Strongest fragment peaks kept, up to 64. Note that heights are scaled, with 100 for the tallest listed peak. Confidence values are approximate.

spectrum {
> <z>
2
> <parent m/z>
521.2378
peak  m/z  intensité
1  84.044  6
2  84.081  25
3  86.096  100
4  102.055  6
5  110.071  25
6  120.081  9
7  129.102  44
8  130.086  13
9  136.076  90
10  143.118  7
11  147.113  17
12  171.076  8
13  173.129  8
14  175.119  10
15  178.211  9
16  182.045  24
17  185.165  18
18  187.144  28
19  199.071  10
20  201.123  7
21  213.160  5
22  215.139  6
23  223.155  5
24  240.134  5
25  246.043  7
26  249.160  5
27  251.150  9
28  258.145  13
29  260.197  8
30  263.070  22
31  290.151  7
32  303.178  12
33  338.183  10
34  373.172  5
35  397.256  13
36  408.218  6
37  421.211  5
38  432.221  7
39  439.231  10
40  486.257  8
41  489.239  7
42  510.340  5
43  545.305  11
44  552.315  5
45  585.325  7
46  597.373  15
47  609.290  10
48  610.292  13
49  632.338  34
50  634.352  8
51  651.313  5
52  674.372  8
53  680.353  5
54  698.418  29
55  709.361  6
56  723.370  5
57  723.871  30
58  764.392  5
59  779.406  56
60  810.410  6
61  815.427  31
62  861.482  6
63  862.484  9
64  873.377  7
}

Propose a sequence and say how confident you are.
DM[Oxidation]FSLEQR
Confidence in the match: confident, 99%

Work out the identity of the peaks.
| m/z | ion |
|---|---|
| 84.044 | immonium E-18 |
| 86.096 | immonium L/I |
| 102.055 | immonium E |
| 120.081 | immonium F |
| 175.119 | y1 |
| 199.071 | b2-64 |
| 263.070 | b2 |
| 303.178 | y2 |
| 432.221 | y3 |
| 489.239 | precursor-64^2 |
| 545.305 | y4 |
| 632.338 | y5 |
| 779.406 | y6 |

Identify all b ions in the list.
b2.

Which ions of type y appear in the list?
y1, y2, y3, y4, y5 and y6.